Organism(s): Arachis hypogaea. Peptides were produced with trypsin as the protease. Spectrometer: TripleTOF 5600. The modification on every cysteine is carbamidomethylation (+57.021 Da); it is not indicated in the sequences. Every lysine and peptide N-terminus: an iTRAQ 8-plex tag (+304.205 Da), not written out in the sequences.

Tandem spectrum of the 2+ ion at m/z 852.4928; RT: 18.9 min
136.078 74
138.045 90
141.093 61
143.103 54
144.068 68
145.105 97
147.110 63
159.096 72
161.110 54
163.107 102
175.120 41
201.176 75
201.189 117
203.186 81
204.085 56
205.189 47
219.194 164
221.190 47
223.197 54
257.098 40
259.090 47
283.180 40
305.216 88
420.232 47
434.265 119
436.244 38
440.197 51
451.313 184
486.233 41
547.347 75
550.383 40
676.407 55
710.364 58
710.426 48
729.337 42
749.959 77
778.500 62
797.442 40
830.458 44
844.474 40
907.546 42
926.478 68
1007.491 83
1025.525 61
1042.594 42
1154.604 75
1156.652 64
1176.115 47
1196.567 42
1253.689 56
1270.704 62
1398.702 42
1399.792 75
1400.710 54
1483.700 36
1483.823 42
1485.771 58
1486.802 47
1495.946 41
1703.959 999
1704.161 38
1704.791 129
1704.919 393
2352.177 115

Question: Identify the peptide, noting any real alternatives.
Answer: ELYSEVEVK
Estimated probability: 0.99
Alternative assignments: n/a

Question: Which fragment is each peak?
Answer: {"immonium Y": 136.078, "intact tag": 305.216, "y1": 451.313, "b2": 547.347, "y2": 550.383, "y4": 778.500, "b4": 797.442, "y5": 907.546, "b5": 926.478, "b6": 1025.525, "b7": 1154.604, "y8-NH3": 1253.689, "y8": 1270.704}

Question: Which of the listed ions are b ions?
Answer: b2, b4, b5, b6 and b7.

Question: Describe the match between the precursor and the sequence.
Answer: Error in ppm: +6.3 (calculated m/z 852.4874).

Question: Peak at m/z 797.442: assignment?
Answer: mz=797.442; ion=b4; description=the first 4 residues (ELYS), charge 1+

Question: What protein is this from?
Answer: SNU114 homolog (Ahy_A01g001309, A0A445EN56), residues 670 to 678; number of other genes with the same peptide: 1.